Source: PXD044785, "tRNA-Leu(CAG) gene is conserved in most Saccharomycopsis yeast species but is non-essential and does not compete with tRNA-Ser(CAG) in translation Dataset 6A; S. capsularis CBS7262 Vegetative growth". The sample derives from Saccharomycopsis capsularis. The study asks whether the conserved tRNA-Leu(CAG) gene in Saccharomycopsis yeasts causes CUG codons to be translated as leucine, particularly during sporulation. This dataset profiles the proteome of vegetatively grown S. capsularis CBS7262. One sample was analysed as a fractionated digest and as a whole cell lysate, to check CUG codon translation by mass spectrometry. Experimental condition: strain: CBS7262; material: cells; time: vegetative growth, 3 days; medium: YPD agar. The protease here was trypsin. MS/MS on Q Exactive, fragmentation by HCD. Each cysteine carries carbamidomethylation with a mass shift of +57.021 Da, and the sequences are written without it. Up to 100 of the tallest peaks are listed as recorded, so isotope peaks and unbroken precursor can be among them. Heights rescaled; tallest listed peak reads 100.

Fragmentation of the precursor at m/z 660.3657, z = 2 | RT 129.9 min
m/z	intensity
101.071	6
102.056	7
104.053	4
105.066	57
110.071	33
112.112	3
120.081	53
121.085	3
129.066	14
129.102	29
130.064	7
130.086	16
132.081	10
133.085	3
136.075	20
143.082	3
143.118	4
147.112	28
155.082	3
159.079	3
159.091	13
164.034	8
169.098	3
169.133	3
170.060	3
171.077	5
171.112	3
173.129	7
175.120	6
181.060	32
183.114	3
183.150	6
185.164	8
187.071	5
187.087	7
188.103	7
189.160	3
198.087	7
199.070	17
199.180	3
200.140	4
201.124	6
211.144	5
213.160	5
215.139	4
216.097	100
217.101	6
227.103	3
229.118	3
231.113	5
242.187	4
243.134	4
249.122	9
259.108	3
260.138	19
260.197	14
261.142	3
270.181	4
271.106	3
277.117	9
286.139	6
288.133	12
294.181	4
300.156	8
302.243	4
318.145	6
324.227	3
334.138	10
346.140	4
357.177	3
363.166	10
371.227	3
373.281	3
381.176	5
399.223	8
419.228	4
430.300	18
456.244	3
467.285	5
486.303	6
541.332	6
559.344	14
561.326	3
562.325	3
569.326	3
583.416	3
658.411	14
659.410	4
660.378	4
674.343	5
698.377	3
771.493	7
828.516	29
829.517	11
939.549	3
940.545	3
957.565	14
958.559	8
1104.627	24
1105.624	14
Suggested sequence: no reliable match
Neutral mass: 1318.717 Da